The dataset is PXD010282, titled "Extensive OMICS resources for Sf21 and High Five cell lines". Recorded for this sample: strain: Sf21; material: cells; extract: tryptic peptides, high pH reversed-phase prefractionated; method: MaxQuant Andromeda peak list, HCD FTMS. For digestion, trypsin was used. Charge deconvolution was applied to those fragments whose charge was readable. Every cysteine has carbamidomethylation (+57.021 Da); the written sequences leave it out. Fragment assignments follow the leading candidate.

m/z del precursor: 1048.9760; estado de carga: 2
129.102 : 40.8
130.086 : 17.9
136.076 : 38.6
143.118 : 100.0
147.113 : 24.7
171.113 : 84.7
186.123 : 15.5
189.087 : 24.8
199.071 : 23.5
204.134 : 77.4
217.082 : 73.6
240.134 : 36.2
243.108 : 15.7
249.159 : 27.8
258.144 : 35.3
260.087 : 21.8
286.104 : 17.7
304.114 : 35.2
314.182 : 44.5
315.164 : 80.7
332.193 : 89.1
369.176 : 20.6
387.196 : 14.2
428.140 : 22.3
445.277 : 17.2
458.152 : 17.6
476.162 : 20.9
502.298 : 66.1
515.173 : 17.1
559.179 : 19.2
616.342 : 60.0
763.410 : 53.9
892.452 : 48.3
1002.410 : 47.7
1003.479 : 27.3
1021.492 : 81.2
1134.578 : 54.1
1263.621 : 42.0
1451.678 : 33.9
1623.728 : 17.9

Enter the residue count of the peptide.
20 amino acid residues.

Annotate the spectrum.
147.113: y1 | 204.134: y2 | 332.193: y3 | 445.277: y4 | 502.298: y5 | 616.342: y6 | 763.410: y7 | 892.452: y8 | 1021.492: y9 | 1134.578: y10 | 1263.621: y11 | 1451.678: y13 | 1623.728: y15 | 171.113: b2 | 258.144: b3 | 129.102: y1-H2O | 130.086: y1-NH3 | 186.123: y2-H2O | 314.182: y3-H2O | 315.164: y3-NH3 | 1003.479: y9-H2O | 240.134: b3-H2O | 369.176: b4-H2O | 143.118: a2 | 189.087: int. SE-CO | 199.071: int. SE-H2O | 217.082: int. SE | 260.087: int. SGD | 286.104: int. SES-H2O | 304.114: int. SES

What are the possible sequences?
1. AVSESGDGMEIEEFNGIQGK [0.99]